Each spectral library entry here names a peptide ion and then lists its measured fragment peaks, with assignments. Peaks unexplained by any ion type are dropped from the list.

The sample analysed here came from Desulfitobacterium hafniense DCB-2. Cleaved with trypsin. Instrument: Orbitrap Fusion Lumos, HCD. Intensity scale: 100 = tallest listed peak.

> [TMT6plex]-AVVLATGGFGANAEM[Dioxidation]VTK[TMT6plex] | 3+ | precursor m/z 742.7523
120.08=58 [immonium F]
158.09=5 [internal AN-CO]
173.09=4 [internal AT]
177.10=8 [internal GF-CO]
186.09=12 [internal AN]
201.09=6 [internal AE]
205.10=8 [internal GF]
216.10=7 [internal TGG]
230.17=50 [cleaved tag]
243.11=6 [internal GAN]
262.12=6 [internal GGF]
273.21=5 [a1]
275.07=5 [internal EM[Dioxidation]-H2O]
293.08=6 [internal EM[Dioxidation]]
301.21=24 [b1]
314.15=6 [internal GANA]
364.12=8 [internal AEM[Dioxidation]]
372.28=9 [a2]
376.28=50 [y1]
400.28=54 [b2]
471.35=8 [a3]
477.33=100 [y2]
499.35=85 [b3]
576.40=38 [y3]
584.44=5 [a4]
612.43=92 [b4]
683.47=73 [b5]
739.43=49 [y4]
766.51=8 [b6-H2O]
784.52=30 [b6]
823.53=11 [b7-H2O]
841.54=17 [b7]
850.46=9 [y5-H2O]
868.47=41 [y5]
898.56=76 [b8]
939.51=20 [y6]
1017.64=9 [a9]
1036.53=6 [y7-NH3]
1045.63=11 [b9]
1053.55=17 [y7]
1102.65=12 [b10]
1173.69=5 [b11]
1181.61=7 [y9]
How sure: good

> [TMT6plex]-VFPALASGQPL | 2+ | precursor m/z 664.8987
101.07=4 [immonium Q]
117.07=2 [internal SG-CO]
120.08=3 [immonium F]
132.10=4 [y1]
141.10=1 [internal PA-CO]
145.06=8 [internal SG]
159.08=3 [internal AS]
169.10=3 [internal PA]
185.13=1 [internal AL]
186.09=3 [internal GQ]
229.16=100 [y2]
230.17=21 [cleaved tag]
273.12=4 [internal SGQ]
282.18=3 [internal PAL]
301.25=14 [a1]
316.17=3 [internal FPA]
329.24=33 [b1]
339.21=3 [y3-H2O]
340.19=2 [y3-NH3]
344.16=2 [internal ASGQ]
353.22=3 [internal PALA]
440.25=2 [internal PALAS]
448.32=7 [a2]
476.31=52 [b2]
573.37=5 [b3]
616.41=9 [a4]
644.40=70 [b4]
729.49=13 [a5]
757.49=35 [b5]
800.53=2 [a6]
828.52=17 [b6]
915.56=8 [b7]
954.57=3 [b8-H2O]
972.58=8 [b8]
1072.64=8 [a9]
1100.64=9 [b9]
How sure: firm

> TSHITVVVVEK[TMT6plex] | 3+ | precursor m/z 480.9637
102.06=2 [immonium E]
110.07=9 [immonium H]
171.15=11 [internal VV-CO]
199.15=4 [internal VV]
201.13=7 [internal TV]
223.16=4 [internal HI-CO]
225.10=3 [internal SH]
229.12=3 [internal VE]
230.17=16 [cleaved tag]
244.16=5 [y2-H2O++]
251.15=8 [internal HI]
308.14=11 [b3-H2O]
326.15=37 [b3]
334.19=4 [internal HIT-H2O]
338.19=3 [internal SHI]
352.20=3 [internal HIT]
359.25=1 [y1-NH3]
376.28=63 [y1]
411.24=5 [a4]
421.22=4 [b4-H2O]
439.24=20 [b4]
451.27=2 [internal HITV]
487.31=14 [y2-H2O]
505.32=100 [y2]
512.29=1 [a5]
522.27=23 [b5-H2O]
540.28=19 [b5]
586.38=1 [y3-H2O]
604.39=55 [y3]
611.36=4 [a6]
621.34=33 [b6-H2O]
639.35=25 [b6]
703.46=11 [y4]
710.43=3 [a7]
720.41=8 [b7-H2O]
738.42=19 [b7]
819.48=1 [b8-H2O]
837.49=3 [b8]
How sure: firm

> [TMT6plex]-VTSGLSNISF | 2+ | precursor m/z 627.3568
120.08=23 [immonium F]
166.09=31 [y1]
183.11=6 [internal LS-H2O]
201.13=3 [internal LS]
202.08=12 [internal SN]
230.17=48 [cleaved tag]
235.11=4 [y2-H2O]
253.12=20 [y2]
301.25=13 [a1]
329.24=23 [b1]
430.29=15 [b2]
489.33=3 [a3]
499.31=4 [b3-H2O]
517.32=15 [b3]
546.35=4 [a4]
556.33=9 [b4-H2O]
574.34=91 [b4]
659.43=24 [a5]
687.43=60 [b5]
746.47=7 [a6]
756.45=32 [b6-H2O]
774.46=47 [b6]
860.51=21 [a7]
870.50=19 [b7-H2O]
888.51=100 [b7]
How sure: firm